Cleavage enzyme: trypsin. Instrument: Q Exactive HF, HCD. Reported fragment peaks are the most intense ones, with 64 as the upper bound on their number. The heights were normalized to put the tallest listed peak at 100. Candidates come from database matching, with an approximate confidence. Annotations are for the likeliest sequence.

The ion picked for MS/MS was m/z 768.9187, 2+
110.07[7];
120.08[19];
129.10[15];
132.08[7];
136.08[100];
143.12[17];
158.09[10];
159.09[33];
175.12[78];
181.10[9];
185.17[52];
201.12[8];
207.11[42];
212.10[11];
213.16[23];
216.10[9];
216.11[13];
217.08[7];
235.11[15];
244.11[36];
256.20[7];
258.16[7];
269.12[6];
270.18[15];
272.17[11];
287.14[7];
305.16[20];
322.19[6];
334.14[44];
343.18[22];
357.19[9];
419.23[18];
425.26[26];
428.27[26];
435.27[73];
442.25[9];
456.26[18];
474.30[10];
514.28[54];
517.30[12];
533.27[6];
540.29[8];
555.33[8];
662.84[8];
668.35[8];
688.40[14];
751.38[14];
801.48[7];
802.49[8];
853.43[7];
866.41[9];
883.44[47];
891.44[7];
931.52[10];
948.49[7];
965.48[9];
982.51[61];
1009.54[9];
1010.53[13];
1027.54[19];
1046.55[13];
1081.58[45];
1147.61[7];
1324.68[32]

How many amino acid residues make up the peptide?
It has 13 residues.

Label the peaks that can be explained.
y1 = 175.12; y3 = 425.26; y4 = 540.29; y5 = 668.35; y7 = 883.44; y8 = 982.51; y9 = 1081.58; y11 = 1324.68; y11 2+ = 662.84; b2 = 213.16; b3 = 270.18; b4 = 456.26; b5 = 555.33; y1-NH3 = 158.09; y6-H2O = 751.38; y7-NH3 = 866.41; y8-NH3 = 965.48; a2 = 185.17; a4 = 428.27; internal-GWV = 343.18; internal-IGW = 357.19; internal-GWVV = 442.25; Imm-H = 110.07; Imm-W = 159.09

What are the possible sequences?
VIGWVVNTQDHLR [0.99]

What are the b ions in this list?
b2, b3, b4 and b5.

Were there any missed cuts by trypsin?
It has none.

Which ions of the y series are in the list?
y1, y3, y4, y5, y7, y8, y9 and y11.